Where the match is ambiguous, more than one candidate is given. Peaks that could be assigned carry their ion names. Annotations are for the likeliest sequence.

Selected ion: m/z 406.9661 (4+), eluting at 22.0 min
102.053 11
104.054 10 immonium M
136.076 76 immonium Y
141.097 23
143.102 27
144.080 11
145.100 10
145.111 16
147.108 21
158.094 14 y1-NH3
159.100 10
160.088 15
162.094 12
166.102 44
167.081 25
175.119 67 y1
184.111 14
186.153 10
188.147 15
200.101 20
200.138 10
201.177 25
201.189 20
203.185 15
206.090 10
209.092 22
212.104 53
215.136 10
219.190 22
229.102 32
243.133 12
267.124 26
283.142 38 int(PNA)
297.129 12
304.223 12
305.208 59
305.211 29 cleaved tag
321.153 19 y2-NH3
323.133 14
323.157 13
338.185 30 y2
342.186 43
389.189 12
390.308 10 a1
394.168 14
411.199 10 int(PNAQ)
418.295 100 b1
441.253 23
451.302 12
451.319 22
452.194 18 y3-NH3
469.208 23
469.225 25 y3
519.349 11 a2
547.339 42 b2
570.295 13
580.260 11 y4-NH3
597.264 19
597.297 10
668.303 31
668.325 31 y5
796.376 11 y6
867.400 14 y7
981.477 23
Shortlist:
  (itraq8)-LEPNAQAQMYR (prob. 99%)
Source protein: AP-2 complex subunit alpha (AP2A1, A0ABI7ZEH1); Residues: 946-956; Precursor neutral mass: 1623.835 Da; Order taken from the database: P3-N4, A7-Q8

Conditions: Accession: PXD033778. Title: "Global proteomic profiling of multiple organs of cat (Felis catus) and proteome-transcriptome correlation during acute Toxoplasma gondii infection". Sample from Felis catus. The proteins were cleaved with trypsin. Mass spectrometer used: TripleTOF 5600.